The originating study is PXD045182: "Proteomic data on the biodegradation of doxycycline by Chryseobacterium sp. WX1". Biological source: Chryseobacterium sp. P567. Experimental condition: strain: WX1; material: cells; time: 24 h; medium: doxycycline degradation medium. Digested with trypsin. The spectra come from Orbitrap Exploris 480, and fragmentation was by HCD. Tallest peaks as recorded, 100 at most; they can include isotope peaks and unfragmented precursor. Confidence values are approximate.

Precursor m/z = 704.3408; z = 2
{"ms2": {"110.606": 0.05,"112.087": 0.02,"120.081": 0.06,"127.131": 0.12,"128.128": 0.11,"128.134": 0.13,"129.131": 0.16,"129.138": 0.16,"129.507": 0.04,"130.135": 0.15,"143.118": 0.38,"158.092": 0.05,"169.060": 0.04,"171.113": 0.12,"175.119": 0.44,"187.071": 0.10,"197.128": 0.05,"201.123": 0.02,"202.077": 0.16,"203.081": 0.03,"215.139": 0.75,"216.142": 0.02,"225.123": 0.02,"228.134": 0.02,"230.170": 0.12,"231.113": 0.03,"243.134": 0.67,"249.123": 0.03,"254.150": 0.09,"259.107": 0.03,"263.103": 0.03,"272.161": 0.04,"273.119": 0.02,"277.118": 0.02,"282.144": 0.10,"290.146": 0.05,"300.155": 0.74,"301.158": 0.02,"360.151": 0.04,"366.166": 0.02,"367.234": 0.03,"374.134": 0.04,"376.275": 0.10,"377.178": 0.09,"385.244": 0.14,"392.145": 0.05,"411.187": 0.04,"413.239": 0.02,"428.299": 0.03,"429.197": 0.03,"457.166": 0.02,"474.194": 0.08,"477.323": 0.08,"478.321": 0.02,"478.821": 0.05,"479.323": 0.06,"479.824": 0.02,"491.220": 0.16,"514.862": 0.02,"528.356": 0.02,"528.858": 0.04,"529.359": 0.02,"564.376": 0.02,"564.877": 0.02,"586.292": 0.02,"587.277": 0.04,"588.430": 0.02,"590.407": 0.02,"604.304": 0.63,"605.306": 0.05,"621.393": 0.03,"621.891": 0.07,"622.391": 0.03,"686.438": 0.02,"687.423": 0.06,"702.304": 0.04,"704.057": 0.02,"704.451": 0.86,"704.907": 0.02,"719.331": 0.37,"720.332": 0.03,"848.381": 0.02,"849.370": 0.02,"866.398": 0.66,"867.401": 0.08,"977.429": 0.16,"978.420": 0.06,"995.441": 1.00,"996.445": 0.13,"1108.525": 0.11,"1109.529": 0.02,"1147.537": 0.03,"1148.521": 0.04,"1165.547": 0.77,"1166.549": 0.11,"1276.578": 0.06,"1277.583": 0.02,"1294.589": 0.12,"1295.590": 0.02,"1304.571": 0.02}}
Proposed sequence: LEGIEFDLNSDR (0.99)
Elemental formula: C60H94N16O23; Precursor error: -0.5 ppm; Cleavages seen: 11 of 11; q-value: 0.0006; Measured neutral mass: 1406.667 Da; Order not fixed by the main ion series: none
Annotation: 112.087 [imm(R-NH3)], 120.081 [imm(F)], 127.131 [tag reporter], 128.128 [tag reporter], 128.134 [tag reporter], 129.131 [tag reporter], 129.138 [tag reporter], 130.135 [tag reporter], 143.118 [internal GI-CO], 158.092 [y1-NH3], 169.060 [internal EG-H2O], 171.113 [internal GI], 175.119 [y1], 187.071 [internal EG], 215.139 [a2], 216.142 [a2 iso1], 225.123 [b2-H2O], 228.134 [internal LN], 243.134 [b2], 249.123 [internal EF-CO], 259.107 [internal EF-H2O], 263.103 [internal FD], 272.161 [a3], 273.119 [y2-NH3], 277.118 [internal EF], 282.144 [b3-H2O], 290.146 [y2], 300.155 [b3], 301.158 [b3 iso1], 360.151 [y3-NH3], 374.134 [internal EFD-H2O], 377.178 [y3], 385.244 [a4], 392.145 [internal EFD], 413.239 [b4], 429.197 [internal EGIE], 474.194 [y4-NH3], 491.220 [y4], 586.292 [y5-H2O], 587.277 [y5-NH3], 604.304 [y5], 605.306 [y5 iso1], 702.304 [y6-NH3], 719.331 [y6], 720.332 [y6 iso1], 848.381 [y7-H2O], 849.370 [y7-NH3], 866.398 [y7], 867.401 [y7 iso1], 977.429 [y8-H2O], 978.420 [y8-NH3], 995.441 [y8], 996.445 [y8 iso1], 1108.525 [y9], 1109.529 [y9 iso1], 1147.537 [y10-H2O], 1148.521 [y10-NH3], 1165.547 [y10], 1166.549 [y10 iso1], 1276.578 [y11-H2O], 1277.583 [y11-H2O iso1], 1294.589 [y11], 1295.590 [y11 iso1]